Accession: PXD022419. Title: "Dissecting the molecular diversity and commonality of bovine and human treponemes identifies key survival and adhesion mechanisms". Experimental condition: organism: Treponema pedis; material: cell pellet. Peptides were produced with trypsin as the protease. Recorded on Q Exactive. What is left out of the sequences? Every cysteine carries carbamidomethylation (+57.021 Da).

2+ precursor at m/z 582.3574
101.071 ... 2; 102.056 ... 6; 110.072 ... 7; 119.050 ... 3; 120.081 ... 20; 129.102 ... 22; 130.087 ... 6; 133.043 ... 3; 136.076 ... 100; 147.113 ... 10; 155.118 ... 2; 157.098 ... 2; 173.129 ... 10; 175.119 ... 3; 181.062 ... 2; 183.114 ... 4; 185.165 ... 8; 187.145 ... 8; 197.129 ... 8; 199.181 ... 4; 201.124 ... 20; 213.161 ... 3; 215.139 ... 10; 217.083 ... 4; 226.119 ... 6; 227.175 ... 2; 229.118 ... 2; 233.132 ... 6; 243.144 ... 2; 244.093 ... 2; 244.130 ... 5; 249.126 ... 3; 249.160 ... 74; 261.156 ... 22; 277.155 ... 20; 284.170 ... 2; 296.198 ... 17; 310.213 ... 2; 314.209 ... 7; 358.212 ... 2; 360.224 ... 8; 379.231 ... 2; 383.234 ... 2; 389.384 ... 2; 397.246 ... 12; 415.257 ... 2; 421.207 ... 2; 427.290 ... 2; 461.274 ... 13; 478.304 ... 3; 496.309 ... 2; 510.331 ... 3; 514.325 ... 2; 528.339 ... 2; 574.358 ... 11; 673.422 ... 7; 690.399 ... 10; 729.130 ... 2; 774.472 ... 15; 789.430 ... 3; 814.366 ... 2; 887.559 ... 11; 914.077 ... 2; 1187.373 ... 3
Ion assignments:
m/z 136.076: imm(Y)
m/z 249.160: a2
m/z 261.156: y2
m/z 129.102: y1-18
m/z 277.155: b2
m/z 201.124: TV internal
m/z 296.198: ITV-18 internal
m/z 774.472: y7
m/z 461.274: y4
m/z 887.559: y8
m/z 574.358: y5
m/z 173.129: TV-28 internal
m/z 147.113: y1
m/z 215.139: IT internal
m/z 360.224: y3
m/z 185.165: VL-28 internal
m/z 187.145: IT-28 internal
m/z 197.129: IT-18 internal
m/z 673.422: y6
m/z 314.209: ITV internal
m/z 130.087: y1-17
m/z 244.130: y2-17
m/z 183.114: TV-18 internal
m/z 199.181: II-28 internal
m/z 213.161: VL internal
m/z 379.231: y7-17^2+
m/z 227.175: II internal
m/z 243.144: y2-18
m/z 415.257: TVLT internal
m/z 427.290: IITV internal
Top hit: YIITVLTVNK [99%]
Elemental formula: C55H94N12O15
Calculated monoisotopic mass: 1162.6962 Da
Precursor error: +3.5 ppm
Bond coverage: 8 of 9
Protein: Uncharacterized protein (TPE_2537, S6A960)
Protein positions: 340-349